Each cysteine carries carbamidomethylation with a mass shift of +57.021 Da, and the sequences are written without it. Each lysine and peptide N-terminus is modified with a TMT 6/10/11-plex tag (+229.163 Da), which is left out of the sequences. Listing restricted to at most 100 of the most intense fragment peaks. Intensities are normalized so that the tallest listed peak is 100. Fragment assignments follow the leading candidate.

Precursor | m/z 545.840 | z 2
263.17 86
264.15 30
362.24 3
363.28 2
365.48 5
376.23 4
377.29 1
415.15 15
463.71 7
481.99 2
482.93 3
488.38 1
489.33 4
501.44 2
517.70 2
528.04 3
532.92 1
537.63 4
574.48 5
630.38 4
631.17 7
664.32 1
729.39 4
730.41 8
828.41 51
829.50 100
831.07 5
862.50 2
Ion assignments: 263.17 y2 +PF; 362.24 y3 +V; 630.38 b4; 729.39 b5 +V; 828.41 b6 +V
Suggested sequence: SLTVVVPF
ID confidence: 55%
Lower-ranked matches: n/a
Measured neutral mass: 1089.665 Da

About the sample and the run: Organism: Paratrimastix pyriformis. Recorded for this sample: material: cells; tmt channels: differential centrifugation subcellular fractions (LOPIT). Proteins were proteolysed with trypsin. Precursors were fragmented using CID; instrument: Orbitrap Fusion. The fragment scans are low resolution (about ±0.5 m/z).